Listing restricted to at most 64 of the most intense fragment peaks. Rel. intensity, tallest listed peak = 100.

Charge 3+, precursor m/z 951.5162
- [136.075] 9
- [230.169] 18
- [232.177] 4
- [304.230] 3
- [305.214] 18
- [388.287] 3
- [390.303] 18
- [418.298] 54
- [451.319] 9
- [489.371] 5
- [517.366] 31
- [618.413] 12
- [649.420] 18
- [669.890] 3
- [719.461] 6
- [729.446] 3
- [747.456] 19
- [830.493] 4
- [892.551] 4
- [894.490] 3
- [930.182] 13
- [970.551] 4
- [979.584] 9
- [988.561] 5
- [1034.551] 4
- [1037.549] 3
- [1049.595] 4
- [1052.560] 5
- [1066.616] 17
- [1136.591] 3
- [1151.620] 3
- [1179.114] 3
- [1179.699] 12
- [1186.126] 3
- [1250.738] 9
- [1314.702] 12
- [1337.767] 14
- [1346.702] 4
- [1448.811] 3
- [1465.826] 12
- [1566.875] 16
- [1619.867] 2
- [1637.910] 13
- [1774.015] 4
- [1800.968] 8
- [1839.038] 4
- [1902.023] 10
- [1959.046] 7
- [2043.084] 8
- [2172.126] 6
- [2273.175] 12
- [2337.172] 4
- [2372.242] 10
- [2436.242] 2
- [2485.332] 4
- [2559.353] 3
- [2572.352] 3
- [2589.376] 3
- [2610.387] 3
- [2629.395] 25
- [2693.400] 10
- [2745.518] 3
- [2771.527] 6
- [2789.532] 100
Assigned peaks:
| m/z | ion |
|---|---|
| 451.319 | y1+ |
| 649.420 | y3+ |
| 892.551 | y5+ |
| 979.584 | y6+ |
| 1066.616 | y7+ |
| 1179.699 | y8+ |
| 1250.738 | y9+ |
| 1337.767 | y10+ |
| 1465.826 | y11+ |
| 1566.875 | y12+ |
| 1637.910 | y13+ |
| 1800.968 | y14+ |
| 1902.023 | y15+ |
| 1959.046 | y16+ |
| 418.298 | b1+ |
| 517.366 | b2+ |
| 618.413 | b3+ |
| 747.456 | b4+ |
| 894.490 | b5+ |
| 1052.560 | b7+ |
| 1049.595 | y7-NH3+ |
| 1448.811 | y11-NH3+ |
| 729.446 | b4-H2O+ |
| 830.493 | b5-CH4SO+ |
| 988.561 | b7-CH4SO+ |
| 1034.551 | b7-H2O+ |
| 1151.620 | b8-CH4SO+ |
| 390.303 | a1+ |
| 489.371 | a2+ |
| 719.461 | a4+ |
| 930.182 | precursor-CH4SO+++ |
| 136.075 | Y immonium |
| 305.214 | intact tag |
Top candidate: [+304.2071]-LVTEM[+15.9949]GTYATQSALSSSRPTK[+304.2071]
ID confidence: 99%
Alternative assignments: none close
PTMs: a TMTpro tag on the N-terminus, oxidation on M5 and a TMTpro tag on K21
Molecular formula: C110[13C]14H208N28[15N]4O41S
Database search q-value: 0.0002
From protein: Coatomer subunit beta (Copb1, Q9JIF7)
Protein's organism: Mus musculus
Observed mass: 2851.527 Da
Order taken from the database: S17-R18, P19-T20

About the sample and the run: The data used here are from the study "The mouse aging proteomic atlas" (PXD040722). The sample originates from Mus musculus. Experimental condition: strain: C57BL/6J; genotype: wild type; mixed in run: ages 6, 15, 24 and 30 months. Protein digestion was performed with trypsin. These spectra were measured on Orbitrap Fusion Lumos.